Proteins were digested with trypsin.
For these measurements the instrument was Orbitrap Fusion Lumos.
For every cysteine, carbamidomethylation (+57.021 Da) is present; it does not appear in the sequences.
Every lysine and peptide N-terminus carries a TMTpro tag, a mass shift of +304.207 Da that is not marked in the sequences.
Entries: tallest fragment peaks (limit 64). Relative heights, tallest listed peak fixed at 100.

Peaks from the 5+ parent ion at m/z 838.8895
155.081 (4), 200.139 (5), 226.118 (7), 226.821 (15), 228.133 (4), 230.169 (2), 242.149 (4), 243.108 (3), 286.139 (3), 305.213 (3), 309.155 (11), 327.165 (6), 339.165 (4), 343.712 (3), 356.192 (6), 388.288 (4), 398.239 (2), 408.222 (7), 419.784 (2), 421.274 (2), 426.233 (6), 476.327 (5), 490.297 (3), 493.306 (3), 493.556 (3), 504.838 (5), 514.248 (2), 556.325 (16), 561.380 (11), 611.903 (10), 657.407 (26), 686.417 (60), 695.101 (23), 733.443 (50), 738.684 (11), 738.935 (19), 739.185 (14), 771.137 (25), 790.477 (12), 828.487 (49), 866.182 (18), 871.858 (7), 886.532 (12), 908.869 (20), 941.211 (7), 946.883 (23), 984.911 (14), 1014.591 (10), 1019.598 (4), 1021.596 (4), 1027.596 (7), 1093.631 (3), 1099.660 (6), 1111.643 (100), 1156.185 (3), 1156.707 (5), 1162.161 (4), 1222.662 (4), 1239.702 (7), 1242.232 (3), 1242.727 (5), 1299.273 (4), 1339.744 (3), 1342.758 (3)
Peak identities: {"155.08": "internal-PG", "200.14": "internal-NL-CO", "226.12": "internal-QP", "228.13": "internal-NL", "242.15": "internal-LQ", "243.11": "internal-QN", "286.14": "internal-DIG", "305.21": "whole tag", "327.17": "internal-PGAT", "343.71": "y_6++", "356.19": "internal-LQN", "419.78": "b_2++", "426.23": "internal-PGATV", "476.33": "b_3++", "490.30": "y_4+", "504.84": "b_4++", "556.33": "y_11++", "561.38": "b_5++", "611.90": "b_6++", "657.41": "b_10+++", "686.42": "y_6+", "695.10": "b_11+++", "733.44": "b_12+++", "771.14": "b_13+++", "828.49": "b_15+++", "866.18": "b_16+++", "886.53": "y_8+", "908.87": "b_17+++", "946.88": "b_18+++", "1014.59": "y_10+", "1093.63": "y_11-H2O+", "1099.66": "b_12++", "1111.64": "y_11+", "1239.70": "y_12+", "1242.23": "b_15++", "1242.73": "b_15++ isotope"}
Peptide call: KTLGLTGEEKIDIGDLQNLQPGATVPVTLTR, probability 99%
Precursor error: -0.8 ppm
Share of listed intensity explained: 75%
Cleavages seen: 19 of 30
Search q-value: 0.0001
Measured neutral mass: 4189.411 Da
Residues the ladder does not order: K1-T2, G7-K10, G14-D15, G22-A23, T24-V25, P26-V27, T28-R31